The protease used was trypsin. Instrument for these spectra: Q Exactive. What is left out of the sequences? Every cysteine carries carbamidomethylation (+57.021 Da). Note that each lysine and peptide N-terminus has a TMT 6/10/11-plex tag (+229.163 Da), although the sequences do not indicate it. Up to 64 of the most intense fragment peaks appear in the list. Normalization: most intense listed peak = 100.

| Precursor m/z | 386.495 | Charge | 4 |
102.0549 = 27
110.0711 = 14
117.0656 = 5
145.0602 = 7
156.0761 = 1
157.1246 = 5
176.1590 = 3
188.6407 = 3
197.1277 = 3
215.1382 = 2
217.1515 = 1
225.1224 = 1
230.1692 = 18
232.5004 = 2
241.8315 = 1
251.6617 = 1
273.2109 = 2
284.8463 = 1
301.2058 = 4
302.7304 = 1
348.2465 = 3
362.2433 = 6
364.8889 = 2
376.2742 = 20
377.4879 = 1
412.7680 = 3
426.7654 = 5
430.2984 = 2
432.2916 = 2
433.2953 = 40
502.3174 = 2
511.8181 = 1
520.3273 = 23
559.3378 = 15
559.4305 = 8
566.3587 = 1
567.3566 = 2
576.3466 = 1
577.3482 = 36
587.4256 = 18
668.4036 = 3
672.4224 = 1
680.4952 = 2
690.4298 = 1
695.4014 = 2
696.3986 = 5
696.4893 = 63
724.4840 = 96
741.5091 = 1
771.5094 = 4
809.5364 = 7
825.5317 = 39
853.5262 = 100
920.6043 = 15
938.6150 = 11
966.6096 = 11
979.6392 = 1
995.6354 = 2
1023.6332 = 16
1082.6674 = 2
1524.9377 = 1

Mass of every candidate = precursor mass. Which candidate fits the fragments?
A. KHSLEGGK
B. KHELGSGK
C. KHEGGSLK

B fits best. b and y ion matches: 6 for A, 12 for B and 6 for C.

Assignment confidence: 0.99
Ion assignments: immonium E (102.0549); immonium H (110.0711); GS-CO internal (117.0656); GS internal (145.0602); y(1)++ (188.6407); y(2)++ (217.1515); tag ion (230.1692); y(3)-H2O++ (251.6617); y(1) (376.2742); y(2) (433.2953); y(3)-H2O (502.3174); y(3) (520.3273); y(4)-H2O (559.3378); a(1) (559.4305); y(4) (577.3482); b(1) (587.4256); y(5)-H2O (672.4224); y(5) (690.4298); a(2) (696.4893); b(2) (724.4840); a(3) (825.5317); b(3) (853.5262); a(4) (938.6150); b(4) (966.6096); a(5) (995.6354); b(5) (1023.6332)